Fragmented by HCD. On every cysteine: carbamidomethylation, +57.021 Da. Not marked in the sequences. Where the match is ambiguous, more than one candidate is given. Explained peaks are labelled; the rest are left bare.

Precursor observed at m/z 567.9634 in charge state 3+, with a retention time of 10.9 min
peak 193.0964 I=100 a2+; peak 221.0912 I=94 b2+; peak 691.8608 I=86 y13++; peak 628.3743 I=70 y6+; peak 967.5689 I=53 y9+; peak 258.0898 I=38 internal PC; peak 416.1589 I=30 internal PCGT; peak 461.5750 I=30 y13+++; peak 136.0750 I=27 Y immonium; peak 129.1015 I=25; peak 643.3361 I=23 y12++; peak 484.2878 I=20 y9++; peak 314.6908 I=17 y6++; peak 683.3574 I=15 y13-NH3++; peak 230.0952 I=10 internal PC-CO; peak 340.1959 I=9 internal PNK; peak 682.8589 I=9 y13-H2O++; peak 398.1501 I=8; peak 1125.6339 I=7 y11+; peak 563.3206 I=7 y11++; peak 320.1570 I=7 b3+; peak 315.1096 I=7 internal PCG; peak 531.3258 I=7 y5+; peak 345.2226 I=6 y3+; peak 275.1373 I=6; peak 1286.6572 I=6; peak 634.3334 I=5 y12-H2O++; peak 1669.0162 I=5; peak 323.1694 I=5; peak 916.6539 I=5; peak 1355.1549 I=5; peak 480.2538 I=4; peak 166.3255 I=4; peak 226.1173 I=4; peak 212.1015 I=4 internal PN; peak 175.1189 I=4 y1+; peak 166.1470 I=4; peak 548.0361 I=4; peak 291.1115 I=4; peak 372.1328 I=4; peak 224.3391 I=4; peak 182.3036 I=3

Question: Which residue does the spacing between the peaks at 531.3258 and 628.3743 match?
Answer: A gap of 97.0485 fits proline (P), residue mass 97.0528.

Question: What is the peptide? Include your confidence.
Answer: GYVPCGTPNKPSVAVR (confidence 99%)